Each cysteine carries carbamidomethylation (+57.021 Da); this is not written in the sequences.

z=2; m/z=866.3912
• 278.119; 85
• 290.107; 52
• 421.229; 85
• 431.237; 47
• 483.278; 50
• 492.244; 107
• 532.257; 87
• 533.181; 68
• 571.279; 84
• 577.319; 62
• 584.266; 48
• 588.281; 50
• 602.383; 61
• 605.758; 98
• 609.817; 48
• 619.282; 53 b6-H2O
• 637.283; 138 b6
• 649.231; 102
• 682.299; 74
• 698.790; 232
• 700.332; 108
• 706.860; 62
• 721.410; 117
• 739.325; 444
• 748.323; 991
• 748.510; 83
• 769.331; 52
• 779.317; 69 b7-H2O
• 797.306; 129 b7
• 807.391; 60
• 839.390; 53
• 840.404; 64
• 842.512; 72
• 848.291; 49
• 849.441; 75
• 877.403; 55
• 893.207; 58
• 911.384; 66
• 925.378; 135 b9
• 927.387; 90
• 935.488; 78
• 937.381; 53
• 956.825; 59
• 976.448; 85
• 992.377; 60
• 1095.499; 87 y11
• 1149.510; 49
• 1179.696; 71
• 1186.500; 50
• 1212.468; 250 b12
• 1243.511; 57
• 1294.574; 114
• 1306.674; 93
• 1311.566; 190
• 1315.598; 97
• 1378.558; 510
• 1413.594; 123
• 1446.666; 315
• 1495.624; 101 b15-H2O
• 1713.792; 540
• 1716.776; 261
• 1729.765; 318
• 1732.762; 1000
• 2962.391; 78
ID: TYSDAVCGAGETTTVVT 85%
Molecular formula: C71H114N18O30S
Monoisotopic mass: 1730.7669 Da
Explained intensity: 11%
Bond coverage: 4 of 16
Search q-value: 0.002
Peptide ends: one end was not made by the enzyme
Order taken from the database: T1-V6, G8-A9, G10-T12, T13-T17

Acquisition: Organism of origin: Phytophthora nicotianae. Conditions of this sample: material: zoospore flagella membrane fraction; time: zoospore stage; medium: V8 liquid medium, then 2% water agar for 7 days, zoospores released in water; extract: membrane-enriched (Mem-PER), SDS-PAGE gel band in-gel tryptic digest. The peptides result from digestion with trypsin. Measurements were performed with timsTOF Pro as the instrument.